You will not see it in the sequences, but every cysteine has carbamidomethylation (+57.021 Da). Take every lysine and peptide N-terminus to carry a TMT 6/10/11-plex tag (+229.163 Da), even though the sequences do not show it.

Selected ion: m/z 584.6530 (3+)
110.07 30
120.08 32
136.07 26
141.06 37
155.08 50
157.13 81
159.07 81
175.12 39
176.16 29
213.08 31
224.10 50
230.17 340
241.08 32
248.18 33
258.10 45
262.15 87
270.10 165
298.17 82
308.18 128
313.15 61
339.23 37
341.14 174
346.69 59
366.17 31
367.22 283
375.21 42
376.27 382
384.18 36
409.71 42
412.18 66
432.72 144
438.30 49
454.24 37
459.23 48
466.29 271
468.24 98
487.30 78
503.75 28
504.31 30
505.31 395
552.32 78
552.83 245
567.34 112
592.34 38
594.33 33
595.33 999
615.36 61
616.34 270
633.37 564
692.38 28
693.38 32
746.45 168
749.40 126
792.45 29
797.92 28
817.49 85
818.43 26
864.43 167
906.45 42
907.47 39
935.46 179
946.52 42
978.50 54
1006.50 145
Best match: HVEPGN(+0.98)AAIQEK [0.99]
PTMs: deamidation on N6 | Chemical formula: C71[13C]8H128N18[15N]2O24 | Calculated mass: 1750.9619 Da | Precursor mass error: -14.1 ppm | Share of listed intensity explained: 81% | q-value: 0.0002 | Measured neutral mass: 1750.937 Da
Annotated peaks:
imm(H) 110.07
internal-PG 155.08
intact tag 230.17
internal-QE 258.10
internal-PGN(+0.98) 270.10
b3++ 298.17
y3-H2O++ 308.18
a1+ 339.23
internal-PGN(+0.98)A 341.14
b4++ 346.69
b1+ 367.22
b5++ 375.21
y1+ 376.27
internal-PGN(+0.98)AA 412.18
b6++ 432.72
a2+ 438.30
b7-H2O++ 459.23
b2+ 466.29
b7++ 468.24
y2-H2O+ 487.30
b8++ 503.75
y2+ 505.31
a3+ 567.34
b3+ 595.33
y3-H2O+ 615.36
y3-NH3+ 616.34
y3+ 633.37
b4+ 692.38
y4+ 746.45
b5+ 749.40
y5+ 817.49
b6+ 864.43
a7+ 907.47
b7+ 935.46
a8+ 978.50
b8+ 1006.50

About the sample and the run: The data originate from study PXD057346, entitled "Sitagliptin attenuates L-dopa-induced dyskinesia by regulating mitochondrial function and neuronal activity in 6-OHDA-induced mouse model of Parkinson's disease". Sample: Mus musculus. Experimental condition: run type: fraction series; material: striatum; mixed conditions: vehicle + L-dopa and sitagliptin + L-dopa; fraction: fraction 01. The digesting enzyme was trypsin. The fragmentation method was HCD, and the measurements were made on Orbitrap Exploris 240.